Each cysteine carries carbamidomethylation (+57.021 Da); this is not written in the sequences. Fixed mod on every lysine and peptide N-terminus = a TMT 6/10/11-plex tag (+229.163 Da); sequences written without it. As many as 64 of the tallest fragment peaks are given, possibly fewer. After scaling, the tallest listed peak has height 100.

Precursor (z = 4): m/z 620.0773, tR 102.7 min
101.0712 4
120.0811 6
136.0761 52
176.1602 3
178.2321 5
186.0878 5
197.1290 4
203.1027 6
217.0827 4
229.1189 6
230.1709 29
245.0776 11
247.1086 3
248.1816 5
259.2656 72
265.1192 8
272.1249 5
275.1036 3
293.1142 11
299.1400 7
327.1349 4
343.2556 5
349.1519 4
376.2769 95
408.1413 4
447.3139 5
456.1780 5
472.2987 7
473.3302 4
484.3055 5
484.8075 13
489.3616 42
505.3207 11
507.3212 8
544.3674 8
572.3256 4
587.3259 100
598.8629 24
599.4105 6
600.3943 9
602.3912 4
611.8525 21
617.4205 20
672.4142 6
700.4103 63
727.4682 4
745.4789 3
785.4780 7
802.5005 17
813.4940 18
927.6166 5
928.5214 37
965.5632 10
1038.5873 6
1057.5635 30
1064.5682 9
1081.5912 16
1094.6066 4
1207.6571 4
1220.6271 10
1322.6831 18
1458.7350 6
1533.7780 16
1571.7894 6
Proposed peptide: LEDILDEYYEYGQQIK, probability 0.99
PTMs: only the fixed ones
Theoretical neutral mass: 2476.2779 Da
Share of listed intensity explained: 68%
Backbone bonds with an ion: 15 of 15
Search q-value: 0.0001
Species: Bacillus subtilis
Observed mass: 2476.280 Da
Peak annotations:
imm Q: 101.0712
imm Y: 136.0761
int. GQ: 186.0878
int. ED-CO: 217.0827
int. DI: 229.1189
whole tag: 230.1709
int. ED: 245.0776
int. EY-CO: 265.1192
int. EY-H2O: 275.1036
int. EY: 293.1142
int. YY-CO: 299.1400
int. YY: 327.1349
b1+: 343.2556
int. YGQ: 349.1519
y1+: 376.2769
int. DEY: 408.1413
int. EYY: 456.1780
b2+: 472.2987
y2+: 489.3616
b3+: 587.3259
y3-H2O+: 599.4105
y3-NH3+: 600.3943
y3+: 617.4205
a4+: 672.4142
b4+: 700.4103
y4-H2O+: 727.4682
y4+: 745.4789
y5-NH3+: 785.4780
y5+: 802.5005
b5+: 813.4940
b6+: 928.5214
y6+: 965.5632
b7+: 1057.5635
y7+: 1094.6066
b8+: 1220.6271

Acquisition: Source species: Bacillus subtilis PY79. The protease here was trypsin. Instrument = Orbitrap Fusion.